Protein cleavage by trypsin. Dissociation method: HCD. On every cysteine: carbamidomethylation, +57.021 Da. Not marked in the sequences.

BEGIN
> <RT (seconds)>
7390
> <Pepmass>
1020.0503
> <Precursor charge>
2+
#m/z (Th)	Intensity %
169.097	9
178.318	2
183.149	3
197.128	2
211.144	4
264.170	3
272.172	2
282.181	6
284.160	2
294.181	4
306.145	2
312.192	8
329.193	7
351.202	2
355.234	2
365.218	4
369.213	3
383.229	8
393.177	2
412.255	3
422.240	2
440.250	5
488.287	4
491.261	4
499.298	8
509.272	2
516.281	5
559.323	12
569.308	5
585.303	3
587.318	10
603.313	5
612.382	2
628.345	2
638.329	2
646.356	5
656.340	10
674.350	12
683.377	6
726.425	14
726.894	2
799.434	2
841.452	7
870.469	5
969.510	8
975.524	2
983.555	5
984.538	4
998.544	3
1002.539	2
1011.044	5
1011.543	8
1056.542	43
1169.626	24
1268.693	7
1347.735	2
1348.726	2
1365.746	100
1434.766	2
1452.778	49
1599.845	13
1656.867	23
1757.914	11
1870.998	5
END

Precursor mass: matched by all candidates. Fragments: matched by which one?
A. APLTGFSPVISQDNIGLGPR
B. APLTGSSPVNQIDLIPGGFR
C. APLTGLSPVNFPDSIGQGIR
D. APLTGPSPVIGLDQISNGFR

Selected: A, APLTGFSPVISQDNIGLGPR. Count the b and y ions that match: 27 for A, 10 for B, 9 for C and 9 for D.

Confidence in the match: 0.99
Interpreted peaks: 169.10 is b2, 183.15 is internal PL-CO, 197.13 is internal PV, 211.14 is internal PL, 264.17 is b3-H2O, 272.17 is y2, 282.18 is b3, 284.16 is internal SPV, 294.18 is internal PLT-H2O, 306.15 is internal TGF, 312.19 is internal PLT, 329.19 is y3, 355.23 is a4, 365.22 is b4-H2O, 369.21 is internal PLTG, 383.23 is b4, 393.18 is internal TGFS, 412.26 is a5, 422.24 is b5-H2O, 440.25 is b5, 499.30 is y5, 516.28 is internal PLTGF, 559.32 is a6, 569.31 is b6-H2O, 587.32 is b6, 603.31 is internal PLTGFS, 612.38 is y6, 646.36 is a7, 656.34 is b7-H2O, 674.35 is b7, 683.38 is y13++, 726.43 is y7, 726.89 is y14++, 841.45 is y8, 870.47 is b9, 969.51 is y9, 975.52 is y19-H2O++, 983.56 is b10, 984.54 is y19++, 1011.04 is p-H2O++, 1011.54 is p-NH3++, 1056.54 is y10, 1169.63 is y11, 1268.69 is y12, 1347.74 is y13-H2O, 1348.73 is y13-NH3, 1365.75 is y13, 1434.77 is y14-H2O, 1452.78 is y14, 1599.85 is y15, 1656.87 is y16, 1757.91 is y17, 1871.00 is y18